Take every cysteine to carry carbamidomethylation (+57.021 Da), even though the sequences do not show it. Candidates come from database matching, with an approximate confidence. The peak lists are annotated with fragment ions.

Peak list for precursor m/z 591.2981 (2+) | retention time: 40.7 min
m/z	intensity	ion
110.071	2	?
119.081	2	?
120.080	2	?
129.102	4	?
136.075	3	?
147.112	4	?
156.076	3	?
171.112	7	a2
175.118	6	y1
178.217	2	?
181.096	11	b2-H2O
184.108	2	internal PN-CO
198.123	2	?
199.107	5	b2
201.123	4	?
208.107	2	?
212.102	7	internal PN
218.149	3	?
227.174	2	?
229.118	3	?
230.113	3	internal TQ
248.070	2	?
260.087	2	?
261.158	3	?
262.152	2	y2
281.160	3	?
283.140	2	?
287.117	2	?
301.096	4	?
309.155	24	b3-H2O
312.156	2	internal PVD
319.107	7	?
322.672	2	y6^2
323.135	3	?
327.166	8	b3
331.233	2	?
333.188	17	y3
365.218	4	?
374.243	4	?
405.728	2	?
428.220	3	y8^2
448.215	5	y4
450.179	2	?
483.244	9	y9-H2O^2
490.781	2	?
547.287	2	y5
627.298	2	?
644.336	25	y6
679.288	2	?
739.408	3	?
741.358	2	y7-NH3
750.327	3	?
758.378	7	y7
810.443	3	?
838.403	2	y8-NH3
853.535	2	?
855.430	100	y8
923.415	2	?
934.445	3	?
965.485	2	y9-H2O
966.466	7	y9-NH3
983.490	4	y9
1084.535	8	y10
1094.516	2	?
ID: PTQPNPVDASR
Confidence: very strong
Formula: C49H80N16O18
Calculated mass: 1180.5836 Da
Mass error: -1.7 ppm
Cleavages seen: 10 of 10
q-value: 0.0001
Source protein: ER membrane protein complex subunit 1 (EMC1, Q8N766)
Protein's organism: Homo sapiens
Observed mass: 1180.582 Da
Order not fixed by the main ion series: none

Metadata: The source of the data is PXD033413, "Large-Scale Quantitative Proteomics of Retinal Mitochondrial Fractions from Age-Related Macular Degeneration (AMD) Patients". Sample from Homo sapiens. Conditions of this sample: material: retinal pigment epithelium, organelle-enriched fraction; clinical group: early AMD (Minnesota Grading System stage 2). Protease: trypsin. These spectra were measured on Orbitrap Fusion Lumos.